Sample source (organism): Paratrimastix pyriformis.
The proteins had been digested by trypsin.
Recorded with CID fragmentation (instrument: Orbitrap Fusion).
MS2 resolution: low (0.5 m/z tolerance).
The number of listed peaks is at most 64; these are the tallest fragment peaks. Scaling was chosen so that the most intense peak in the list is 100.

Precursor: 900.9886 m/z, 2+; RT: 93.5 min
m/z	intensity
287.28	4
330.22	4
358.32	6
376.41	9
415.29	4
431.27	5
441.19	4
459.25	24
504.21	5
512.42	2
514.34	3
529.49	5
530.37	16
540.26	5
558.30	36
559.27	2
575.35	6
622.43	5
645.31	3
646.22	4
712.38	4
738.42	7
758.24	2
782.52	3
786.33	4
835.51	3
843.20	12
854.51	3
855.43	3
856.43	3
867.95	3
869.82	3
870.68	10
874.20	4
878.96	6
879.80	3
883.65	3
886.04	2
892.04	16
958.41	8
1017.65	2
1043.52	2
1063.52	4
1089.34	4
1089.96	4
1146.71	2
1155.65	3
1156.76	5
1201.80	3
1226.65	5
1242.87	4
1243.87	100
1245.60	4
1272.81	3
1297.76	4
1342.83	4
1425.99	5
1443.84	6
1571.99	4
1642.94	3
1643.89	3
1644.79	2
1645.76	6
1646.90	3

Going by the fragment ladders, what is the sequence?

Given a precursor m/z of 900.9886 and a charge of 2+, the neutral mass equals 1799.963 Da.

Reading from the C-terminal end, the y series starts at water plus a proton (19.018):
y1 376.41: +357.39 = K(+229.16)
y2 504.21: +127.80 = Q
y3 575.35: +71.14 = A
y4 738.42: +163.07 = Y
y6 958.41: +219.99 = a gap consistent with G + Y
y8 1146.71: +188.30 = a gap consistent with G + M, or S + T
y9 1243.87: +97.16 = P
y10 1342.83: +98.96 = V
y11 1443.84: +101.01 = T
From the last y ion to the intact peptide (MH+): 357.13 = a gap consistent with Q, or A + G, after taking off the terminal +229.16

b ions read from the N-terminal end; the starting point is a proton (1.007):
b1 287.28: +286.27 = G with the terminal +229.16
b3 459.25: +171.97 = a gap consistent with A + T, or D + G
b4 558.30: +99.05 = V
b6 712.38: +154.08 = a gap consistent with G + P
b7 843.20: +130.82 = M
b9 1063.52: +220.32 = a gap consistent with G + Y
b11 1297.76: +234.24 = a gap consistent with A + Y, or F + S, or H + P, or M(+15.99) + S
Remainder from the last b ion to MH+ minus water: 485.20 = a gap consistent with K(+229.16) + Q

b 287.28 plus y 1443.84 differs from the neutral mass plus two protons by 70.86 = A
b 712.38 plus y 1146.71 differs from the neutral mass plus two protons by 57.11 = G

What the steps support is (tmt)-GATVPGM[gap 220.32]YAQK(tmt); they leave the rest open.

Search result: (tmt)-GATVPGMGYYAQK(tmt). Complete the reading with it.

220.32: GY, 220.085 by calculation
Calculated mass 1799.965 Da; observed 1799.963 Da.

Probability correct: 99%
Identified fragments: b1 (287.28) | a2 (330.22) | y1 (376.41) | a3 (431.27) | b3-H2O (441.19) | b3 (459.25) | y2 (504.21) | a4 (530.37) | b4-H2O (540.26) | b4 (558.30) | b4 iso1 (559.27) | y3 (575.35) | y9++ (622.43) | b6 (712.38) | y4 (738.42) | b7 (843.20) | p-H2O++ (892.04) | y6 (958.41) | b9 (1063.52) | y8 (1146.71) | y9 (1243.87) | b11 (1297.76) | y10 (1342.83) | y11 (1443.84)